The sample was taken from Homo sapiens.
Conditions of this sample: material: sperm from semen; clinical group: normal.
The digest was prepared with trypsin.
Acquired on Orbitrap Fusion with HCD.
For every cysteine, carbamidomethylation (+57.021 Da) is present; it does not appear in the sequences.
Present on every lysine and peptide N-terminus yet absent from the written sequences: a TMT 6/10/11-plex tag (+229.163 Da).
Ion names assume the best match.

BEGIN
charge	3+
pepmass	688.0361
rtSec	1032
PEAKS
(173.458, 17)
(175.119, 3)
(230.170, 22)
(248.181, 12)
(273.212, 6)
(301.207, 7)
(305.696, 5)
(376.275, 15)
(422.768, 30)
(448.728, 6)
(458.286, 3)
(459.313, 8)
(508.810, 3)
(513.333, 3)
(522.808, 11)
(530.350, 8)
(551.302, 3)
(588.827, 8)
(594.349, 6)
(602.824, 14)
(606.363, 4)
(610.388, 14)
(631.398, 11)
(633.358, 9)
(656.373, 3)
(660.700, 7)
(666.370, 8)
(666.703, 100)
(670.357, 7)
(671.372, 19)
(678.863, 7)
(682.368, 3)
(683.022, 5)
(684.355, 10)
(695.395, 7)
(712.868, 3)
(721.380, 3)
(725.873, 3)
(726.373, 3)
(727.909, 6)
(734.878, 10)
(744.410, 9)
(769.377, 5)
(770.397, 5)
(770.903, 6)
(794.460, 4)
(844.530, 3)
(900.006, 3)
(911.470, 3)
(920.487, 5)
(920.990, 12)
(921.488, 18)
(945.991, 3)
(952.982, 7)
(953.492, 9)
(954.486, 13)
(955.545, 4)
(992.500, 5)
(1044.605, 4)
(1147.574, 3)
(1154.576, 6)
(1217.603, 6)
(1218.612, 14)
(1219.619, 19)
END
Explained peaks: y_1 (376.275), y_3 (594.349), y_4 (695.395), b_1 (301.207), b_4 (844.530), b_4++ (422.768), b_5++ (458.286), b_6 (1044.605), b_6++ (522.808), b_7++ (602.824), b_8++ (684.355), b_9++ (734.878), b_10++ (770.397), y_2-CH4SO (459.313), y_3-CH4SO (530.350), y_4-CH4SO (631.398), y_5-CH4SO (794.460), y_6-CH4SO (954.486), y_8-CH4SO (1154.576), b_9-H2O++ (725.873), b_9-NH3++ (726.373), a_1 (273.212), prec-CH4SO+++ (666.703), cleaved tag (230.170), b_10++ isotope (770.903)
Potential peptides:
1) AKADAECYTAM[Oxidation]K (prob. 99%)
Calculated mass: 2061.0843 Da | Precursor error: +1.0 ppm | Share of listed intensity explained: 53% | Cleavages seen: 9 of 11 | Protein: Erlin-2 (ERLIN2, O94905) | Protein positions: 256-267 | Precursor neutral mass: 2061.086 Da | Order not shown by the fragments: K2-D4